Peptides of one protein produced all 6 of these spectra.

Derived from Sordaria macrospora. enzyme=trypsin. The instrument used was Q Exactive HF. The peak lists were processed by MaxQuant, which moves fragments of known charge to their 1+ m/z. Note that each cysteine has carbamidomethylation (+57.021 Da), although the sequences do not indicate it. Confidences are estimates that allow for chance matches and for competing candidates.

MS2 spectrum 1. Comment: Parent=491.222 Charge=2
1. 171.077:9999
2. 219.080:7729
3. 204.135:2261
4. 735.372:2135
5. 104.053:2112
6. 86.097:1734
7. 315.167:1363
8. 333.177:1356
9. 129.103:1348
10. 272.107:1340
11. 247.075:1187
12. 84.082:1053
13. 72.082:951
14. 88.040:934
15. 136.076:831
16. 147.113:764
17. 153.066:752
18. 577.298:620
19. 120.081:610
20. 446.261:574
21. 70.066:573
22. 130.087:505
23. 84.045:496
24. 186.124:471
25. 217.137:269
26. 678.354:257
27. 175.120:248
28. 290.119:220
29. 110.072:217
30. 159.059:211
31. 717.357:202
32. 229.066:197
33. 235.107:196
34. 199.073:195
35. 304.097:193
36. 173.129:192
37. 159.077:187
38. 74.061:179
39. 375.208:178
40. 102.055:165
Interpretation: DMGTMIEGK
Reliability: 99%
Ions assigned: 219.080: a2 | 204.135: y2 | 735.372: y7 | 104.053: imm M | 86.097: imm L/I | 315.167: y3-H2O | 333.177: y3 | 129.103: y1-H2O | 272.107: internal-MGT-H2O | 247.075: b2 | 84.082: imm K-NH3 | 88.040: a1 | 147.113: y1 | 577.298: y5 | 446.261: y4 | 130.087: y1-NH3 | 84.045: imm E-H2O | 186.124: y2-H2O | 678.354: y6 | 290.119: internal-MGT | 717.357: y7-H2O | 229.066: b2-H2O | 304.097: b3 | 159.077: internal-GT | 74.061: imm T | 102.055: imm E

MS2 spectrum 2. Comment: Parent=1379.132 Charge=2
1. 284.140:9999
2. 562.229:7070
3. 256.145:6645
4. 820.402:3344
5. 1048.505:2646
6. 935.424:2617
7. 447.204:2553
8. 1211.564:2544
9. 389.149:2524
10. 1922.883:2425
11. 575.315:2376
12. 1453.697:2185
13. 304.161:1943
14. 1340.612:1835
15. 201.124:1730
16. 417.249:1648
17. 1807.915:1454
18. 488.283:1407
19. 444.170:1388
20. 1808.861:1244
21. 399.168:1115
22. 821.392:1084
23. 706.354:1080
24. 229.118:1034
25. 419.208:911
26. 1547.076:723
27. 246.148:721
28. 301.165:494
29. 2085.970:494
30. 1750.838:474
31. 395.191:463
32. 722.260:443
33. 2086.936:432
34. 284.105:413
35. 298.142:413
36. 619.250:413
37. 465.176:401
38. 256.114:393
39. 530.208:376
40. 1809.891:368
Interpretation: DLCPWYDGPSLLEYLDNMSALER
Reliability: 99%
Ions assigned: 284.140: internal-PW | 562.229: internal-PWYD | 256.145: internal-PW-CO | 820.402: y7 | 1048.505: y9 | 935.424: y8 | 447.204: internal-PWY | 1211.564: y10 | 389.149: b3 | 575.315: y5 | 1453.697: y12 | 304.161: y2 | 1340.612: y11 | 201.124: a2 | 417.249: y3 | 488.283: y4 | 444.170: internal-CPW | 706.354: y6 | 229.118: b2 | 2085.970: y18 | 619.250: internal-PWYDG | 465.176: internal-WYD

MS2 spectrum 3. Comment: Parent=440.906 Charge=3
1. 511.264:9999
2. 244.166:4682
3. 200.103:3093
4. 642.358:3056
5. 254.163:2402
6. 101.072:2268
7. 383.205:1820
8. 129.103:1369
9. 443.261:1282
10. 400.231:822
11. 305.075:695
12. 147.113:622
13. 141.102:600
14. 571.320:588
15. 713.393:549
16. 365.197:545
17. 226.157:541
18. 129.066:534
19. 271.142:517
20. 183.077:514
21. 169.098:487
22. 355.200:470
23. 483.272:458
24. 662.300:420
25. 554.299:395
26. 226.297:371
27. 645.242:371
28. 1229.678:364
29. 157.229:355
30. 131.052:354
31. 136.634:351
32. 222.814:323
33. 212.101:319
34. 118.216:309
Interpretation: RPEQPAAQAQPK
Reliability: 99%
Ions assigned: 511.264: b4 | 244.166: y2 | 200.103: internal-AQ | 642.358: y6 | 254.163: b2 | 101.072: imm Q | 383.205: b3 | 129.103: y1-H2O | 443.261: y4 | 147.113: y1 | 141.102: internal-PA-CO | 571.320: y5 | 713.393: y7 | 365.197: b3-H2O | 226.157: y2-H2O | 271.142: internal-AAQ | 169.098: internal-PA | 355.200: y3-NH3 | 483.272: a4 | 554.299: y5-NH3

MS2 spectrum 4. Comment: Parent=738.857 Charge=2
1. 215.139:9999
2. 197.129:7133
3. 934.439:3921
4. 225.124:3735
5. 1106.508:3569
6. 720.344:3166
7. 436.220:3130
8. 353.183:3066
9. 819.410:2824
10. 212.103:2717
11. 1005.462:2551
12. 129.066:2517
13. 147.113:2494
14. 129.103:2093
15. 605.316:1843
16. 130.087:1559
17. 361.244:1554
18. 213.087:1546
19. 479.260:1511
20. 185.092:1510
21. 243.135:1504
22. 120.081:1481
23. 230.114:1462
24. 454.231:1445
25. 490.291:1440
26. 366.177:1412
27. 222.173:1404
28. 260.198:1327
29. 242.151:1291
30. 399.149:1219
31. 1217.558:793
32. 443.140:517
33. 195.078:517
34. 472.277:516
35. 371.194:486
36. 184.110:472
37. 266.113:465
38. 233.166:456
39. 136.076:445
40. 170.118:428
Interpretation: EIQTADVDDETLK
Reliability: 99%
Ions assigned: 215.139: a2 | 934.439: y8 | 225.124: b2-H2O | 720.344: y6 | 353.183: b3-H2O | 819.410: y7 | 212.103: internal-QT-H2O | 147.113: y1 | 129.103: y1-H2O | 605.316: y5 | 130.087: y1-NH3 | 361.244: y3 | 243.135: b2 | 230.114: internal-QT | 454.231: b4-H2O | 490.291: y4 | 260.198: y2 | 242.151: internal-IQ | 1217.558: y11-NH3 | 472.277: y4-H2O | 371.194: b3

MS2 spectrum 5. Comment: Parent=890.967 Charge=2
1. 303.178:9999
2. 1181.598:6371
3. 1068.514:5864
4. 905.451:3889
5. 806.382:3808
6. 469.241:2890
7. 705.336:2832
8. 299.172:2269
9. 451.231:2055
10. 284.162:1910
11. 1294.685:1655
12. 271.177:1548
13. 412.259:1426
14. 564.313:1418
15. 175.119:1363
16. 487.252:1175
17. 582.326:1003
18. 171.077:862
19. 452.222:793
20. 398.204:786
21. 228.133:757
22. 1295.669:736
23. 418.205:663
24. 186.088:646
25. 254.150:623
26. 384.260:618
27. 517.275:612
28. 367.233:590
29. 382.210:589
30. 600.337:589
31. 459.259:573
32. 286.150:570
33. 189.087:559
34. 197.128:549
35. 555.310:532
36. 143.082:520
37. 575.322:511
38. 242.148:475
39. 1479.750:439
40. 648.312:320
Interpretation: STLGGAILYVTGMVDQR
Reliability: 99%
Ions assigned: 303.178: y2 | 1181.598: y10 | 1068.514: y9 | 905.451: y8 | 806.382: y7 | 469.241: b6-H2O | 705.336: y6 | 299.172: internal-LGGA | 284.162: b3-H2O | 1294.685: y11 | 175.119: y1 | 487.252: b6 | 582.326: b7-H2O | 171.077: b2-H2O | 398.204: b5-H2O | 228.133: internal-LGG | 418.205: y3 | 186.088: internal-GGA | 517.275: y4 | 600.337: b7 | 459.259: a6 | 286.150: y2-NH3 | 189.087: b2 | 242.148: internal-GAI | 1479.750: y14 | 648.312: y5

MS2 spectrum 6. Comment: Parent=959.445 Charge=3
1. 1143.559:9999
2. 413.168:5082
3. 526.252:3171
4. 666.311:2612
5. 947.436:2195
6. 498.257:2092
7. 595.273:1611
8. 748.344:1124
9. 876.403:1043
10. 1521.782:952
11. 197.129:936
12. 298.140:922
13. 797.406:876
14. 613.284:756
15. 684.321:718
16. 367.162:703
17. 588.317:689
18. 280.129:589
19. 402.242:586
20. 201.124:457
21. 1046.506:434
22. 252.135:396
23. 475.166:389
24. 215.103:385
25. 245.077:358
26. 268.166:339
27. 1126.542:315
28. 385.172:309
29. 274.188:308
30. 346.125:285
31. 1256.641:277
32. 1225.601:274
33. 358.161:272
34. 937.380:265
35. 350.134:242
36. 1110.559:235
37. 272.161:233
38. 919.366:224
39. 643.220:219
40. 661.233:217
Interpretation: (pyro)-QSVDISALYGETEDEIPVAQCGEQVR
Reliability: 99%
Ions assigned: 1143.559: y10 | 413.168: b4 | 526.252: b5 | 666.311: b7-H2O | 947.436: y8 | 498.257: a5 | 595.273: b6-H2O | 748.344: y6 | 876.403: y7 | 197.129: internal-PV | 298.140: b3 | 797.406: b8 | 613.284: b6 | 684.321: b7 | 280.129: b3-H2O | 402.242: y3 | 201.124: internal-IS | 1046.506: y9 | 475.166: internal-ETED | 215.103: internal-VD | 245.077: internal-ED | 268.166: internal-PVA | 1126.542: y10-NH3 | 385.172: a4 | 274.188: y2 | 346.125: internal-TED | 1256.641: y11 | 358.161: internal-DEI | 350.134: internal-YGE | 272.161: internal-ISA

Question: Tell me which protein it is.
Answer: Elongation factor 1-alpha (SMACR_03426, A0A8S8ZCE2).

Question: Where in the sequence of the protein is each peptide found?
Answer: RPEQPAAQAQPK (155-166), EIQTADVDDETLK (282-294), STLGGAILYVTGMVDQR (315-331), DLCPWYDGPSLLEYLDNMSALER (503-525), DMGTMIEGK (541-549), QSVDISALYGETEDEIPVAQCGEQVR (568-593).

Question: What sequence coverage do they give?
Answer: 14% (100 of 733 residues).